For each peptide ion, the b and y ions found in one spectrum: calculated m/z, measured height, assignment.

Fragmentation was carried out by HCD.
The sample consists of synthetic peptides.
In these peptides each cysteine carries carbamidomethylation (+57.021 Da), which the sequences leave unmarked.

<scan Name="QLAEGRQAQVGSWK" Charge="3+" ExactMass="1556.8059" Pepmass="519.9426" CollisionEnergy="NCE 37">
<mz_values>147.113 242.150 313.187 333.192 420.224 427.728 477.246 530.288 541.291 558.799 576.314 623.320 655.352 658.839 704.373 706.357 715.381 775.410 854.448 903.468 1116.591</mz_values>
<intensity_values>999 105 26 710 289 53 749 39 237 815 434 447 39 920 118 79 131 79 66 39 26</intensity_values>
<annotation>"y1" "b2" "b3" "y2" "y3" "b8^2" "y4" "y9^2" "b10^2" "y10^2" "y5" "y11^2" "b6" "y12^2" "y6" "b13^2" "y13^2" "y7" "b8" "y8" "y10"</annotation>
</scan>

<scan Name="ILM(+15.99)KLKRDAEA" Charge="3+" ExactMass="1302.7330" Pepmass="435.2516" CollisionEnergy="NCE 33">
<mz_values>219.098 227.175 401.725 465.772 502.306 539.290 561.263 595.832 607.850 689.358 802.442 930.537</mz_values>
<intensity_values>22 112 22 337 45 662 168 999 45 337 460 348</intensity_values>
<annotation>"y2" "b2" "y7^2" "y8^2" "b4" "y9^2" "y5" "y10^2" "b10^2" "y6" "y7" "y8"</annotation>
</scan>

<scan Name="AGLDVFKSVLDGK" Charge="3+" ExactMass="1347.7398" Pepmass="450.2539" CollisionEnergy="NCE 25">
<mz_values>129.066 147.113 204.134 242.150 319.161 357.177 373.724 432.245 447.258 456.245 496.792 531.314 554.306 610.848 618.346 639.359 746.441 818.441 893.509 1107.604</mz_values>
<intensity_values>80 10 200 30 40 40 20 80 80 10 140 30 420 370 140 999 60 20 70 10</intensity_values>
<annotation>"b2" "y1" "y2" "b3" "y3" "b4" "y7^2" "y4" "y8^2" "b5" "y9^2" "y5" "y10^2" "y11^2" "y6" "y12^2" "y7" "b8" "y8" "y10"</annotation>
</scan>

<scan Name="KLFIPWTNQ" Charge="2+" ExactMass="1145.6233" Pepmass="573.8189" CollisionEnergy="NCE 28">
<mz_values>147.076 261.119 362.167 502.339 645.299 785.471 886.519 1000.561</mz_values>
<intensity_values>280 190 110 819 999 170 240 160</intensity_values>
<annotation>"y1" "y2" "y3" "b4" "y5" "b6" "b7" "b8"</annotation>
</scan>

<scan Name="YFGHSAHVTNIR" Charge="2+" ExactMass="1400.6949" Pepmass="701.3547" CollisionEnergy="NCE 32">
<mz_values>175.119 288.203 311.139 368.160 370.214 402.246 449.249 503.294 505.219 517.778 546.289 557.757 592.251 602.362 619.823 663.289 739.421 800.347 810.458 897.490 899.416 1034.549 1091.570 1114.506 1227.591</mz_values>
<intensity_values>166 21 62 10 42 52 94 270 177 458 635 10 135 291 364 104 520 94 531 999 83 73 312 21 42</intensity_values>
<annotation>"y1" "y2" "b2" "b3" "y6^2" "y3" "y8^2" "y4" "b4" "y9^2" "y10^2" "b10^2" "b5" "y5" "y11^2" "b6" "y6" "b7" "y7" "y8" "b8" "y9" "y10" "b10" "b11"</annotation>
</scan>

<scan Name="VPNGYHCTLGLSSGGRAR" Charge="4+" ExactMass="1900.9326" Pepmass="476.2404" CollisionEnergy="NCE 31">
<mz_values>175.119 197.128 246.156 258.654 302.170 334.661 345.686 368.193 402.228 412.216 414.677 430.738 457.902 487.281 512.256 516.300 531.256 537.804 569.278 601.629 603.332 617.820 668.315 686.349 690.364 767.881 796.392 853.413</mz_values>
<intensity_values>130 70 20 10 40 10 150 10 100 60 10 849 370 470 60 20 380 490 869 999 60 789 20 559 100 80 230 250</intensity_values>
<annotation>"y1" "b2" "y2" "y5^2" "y6^2" "b6^2" "y7^2" "b4" "y8^2" "y12^3" "b7^2" "y9^2" "y13^3" "y10^2" "y14^3" "y5" "b5" "y11^2" "y16^3" "y17^3" "y6" "y12^2" "b6" "y13^2" "y7" "y14^2" "y15^2" "y16^2"</annotation>
</scan>